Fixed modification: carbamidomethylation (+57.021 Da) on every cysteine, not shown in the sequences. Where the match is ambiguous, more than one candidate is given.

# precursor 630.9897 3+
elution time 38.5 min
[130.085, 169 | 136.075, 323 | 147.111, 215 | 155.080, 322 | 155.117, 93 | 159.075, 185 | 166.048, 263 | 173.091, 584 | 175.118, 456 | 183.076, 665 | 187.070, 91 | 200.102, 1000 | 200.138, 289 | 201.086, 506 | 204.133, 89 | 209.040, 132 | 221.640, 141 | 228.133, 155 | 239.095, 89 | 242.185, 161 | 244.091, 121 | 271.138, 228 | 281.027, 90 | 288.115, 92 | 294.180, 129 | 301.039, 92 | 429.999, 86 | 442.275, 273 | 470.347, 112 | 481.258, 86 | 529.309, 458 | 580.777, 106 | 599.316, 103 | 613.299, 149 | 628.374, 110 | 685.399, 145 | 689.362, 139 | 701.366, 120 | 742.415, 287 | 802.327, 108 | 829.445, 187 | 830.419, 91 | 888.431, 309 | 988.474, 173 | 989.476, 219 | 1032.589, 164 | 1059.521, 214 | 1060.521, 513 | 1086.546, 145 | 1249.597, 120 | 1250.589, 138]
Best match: AEAELKYEQSGGVSPVAR
Confidence: confident
Other candidates: none in contention
Chemical formula: C81H131N23O29; Calculated mass: 1889.9483 Da; Mass error: -0.5 ppm; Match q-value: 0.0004; Protein match: Putative Peptidase M22 (NITMOv2_1467, A0A0K2GAI9); Location: 222-239; Protein's organism: Nitrospira moscoviensis; Order not shown by the fragments: A1-E2, A3-L5, E8-Q9, P15-A17
What each peak is: 183.076 [b2-H2O] | 173.091 [a2] | 201.086 [b2] | 529.309 [y5] | 175.118 [y1] | 136.075 [Y immonium] | 742.415 [y8] | 442.275 [y4] | 829.445 [y9] | 242.185 [int LK] | 685.399 [y7] | 1086.546 [y11] | 221.640 [y4++] | 689.362 [y13++] | 1249.597 [y12] | 628.374 [y6]

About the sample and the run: The sample derives from Nitrospira moscoviensis. Sample conditions: run type: fraction series; strain: M-1; genome: NZ_CP011801.1; material: cells; medium: NOB mineral salts medium with nitrite; setting: membrane bioreactor, steady state; extract: soluble protein fraction, high pH reversed-phase fractionated; fraction: high pH fraction 3. Proteins were cut into peptides with trypsin. MS used: Q Exactive.